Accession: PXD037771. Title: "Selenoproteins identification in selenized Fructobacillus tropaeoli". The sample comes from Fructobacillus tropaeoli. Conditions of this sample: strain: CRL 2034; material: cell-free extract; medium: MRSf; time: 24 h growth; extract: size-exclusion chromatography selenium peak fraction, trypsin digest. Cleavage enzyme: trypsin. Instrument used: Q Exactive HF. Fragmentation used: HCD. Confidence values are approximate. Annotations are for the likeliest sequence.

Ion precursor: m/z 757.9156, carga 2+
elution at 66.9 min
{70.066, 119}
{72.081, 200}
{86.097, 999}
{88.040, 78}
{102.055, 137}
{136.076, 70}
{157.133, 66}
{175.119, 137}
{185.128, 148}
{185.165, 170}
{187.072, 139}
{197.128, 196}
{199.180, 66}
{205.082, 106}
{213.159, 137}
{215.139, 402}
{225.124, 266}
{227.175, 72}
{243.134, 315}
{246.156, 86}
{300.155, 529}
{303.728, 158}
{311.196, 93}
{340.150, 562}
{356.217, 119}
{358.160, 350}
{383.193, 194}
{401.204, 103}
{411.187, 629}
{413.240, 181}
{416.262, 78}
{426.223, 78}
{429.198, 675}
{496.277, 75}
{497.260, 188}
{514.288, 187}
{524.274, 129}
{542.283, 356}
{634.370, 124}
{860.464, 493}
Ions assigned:
m/z 70.066: immonium P
m/z 72.081: immonium V
m/z 86.097: immonium L/I
m/z 88.040: immonium D
m/z 102.055: a1
m/z 157.133: int AL-CO
m/z 175.119: y1
m/z 185.128: int AL
m/z 187.072: int DA
m/z 199.180: int LL-CO
m/z 215.139: a2
m/z 225.124: b2-H2O
m/z 227.175: int LL
m/z 243.134: b2
m/z 246.156: y2
m/z 300.155: int LDA
m/z 340.150: b3-H2O
m/z 358.160: b3
m/z 401.204: a4
m/z 411.187: b4-H2O
m/z 413.240: int LDAL
m/z 416.262: y4
m/z 429.198: b4
m/z 514.288: a5
m/z 524.274: b5-H2O
m/z 542.283: b5
m/z 634.370: y6
m/z 860.464: y8
Best match: ELDALLPEAFAVAR
Confidence: 99%
Monoisotopic mass: 1513.8140 Da; Error: +1.7 ppm; Intensity explained: 83%; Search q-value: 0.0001